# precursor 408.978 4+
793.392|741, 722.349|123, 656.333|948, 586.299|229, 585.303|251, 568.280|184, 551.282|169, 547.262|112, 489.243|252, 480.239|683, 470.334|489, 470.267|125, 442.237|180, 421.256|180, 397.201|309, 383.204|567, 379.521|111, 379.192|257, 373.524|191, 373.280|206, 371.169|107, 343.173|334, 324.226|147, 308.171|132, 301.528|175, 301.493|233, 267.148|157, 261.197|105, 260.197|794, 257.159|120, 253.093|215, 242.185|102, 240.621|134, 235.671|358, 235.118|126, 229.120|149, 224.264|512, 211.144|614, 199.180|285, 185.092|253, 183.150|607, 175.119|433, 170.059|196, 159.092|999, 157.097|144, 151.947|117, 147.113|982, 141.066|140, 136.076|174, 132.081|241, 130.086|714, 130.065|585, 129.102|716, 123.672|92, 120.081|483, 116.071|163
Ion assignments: y1 +K 147.113 | y2 +L 260.197 | y3 +L 373.280 | y4 +P 470.334 | y4++ 235.671 | b3 +ADR 343.173 | b4 +V 442.237 | b6 +VD 656.333 | b7 +H 793.392 | b7++ 397.201 | b9++ +PS 489.243 | y1-H2O 129.102 | y1-NH3 130.086 | y2-H2O 242.185 | b9-H2O++ 480.239 | internal-PS-CO 157.097 | internal-PL-CO 183.150 | internal-PS 185.092 | internal-PL 211.144 | internal-HP 235.118 | internal-DH 253.093 | internal-PLL 324.226 | internal-PSW 371.169 | imm(W) 159.092
Match: ADRVVDHPSWPLLK, very strong, 99%
Modified residues: none; Bonds covered: 9 of 13; Protein: DUF6421 family protein (OGH68_04270, A0ABY6I411); Residues: 17-30; Organism: Streptomyces peucetius; Neutral mass: 1631.883 Da; Order not shown by the fragments: A1-R3, V5-D6, P8-S9

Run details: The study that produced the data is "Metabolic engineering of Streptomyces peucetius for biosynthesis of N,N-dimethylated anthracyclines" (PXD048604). Derived from Streptomyces peucetius subsp. caesius. Biomass lysed in SDS buffer, chloroform-methanol precipitation, RapiGest, DTT/iodoacetamide, trypsin digestion, StageTip C18 desalting; nanoLC (HSS T3 C18) on Q Exactive HF, positive DDA, MaxQuant LFQ. Digestion: trypsin. Data were collected with HCD fragmentation on Q Exactive HF.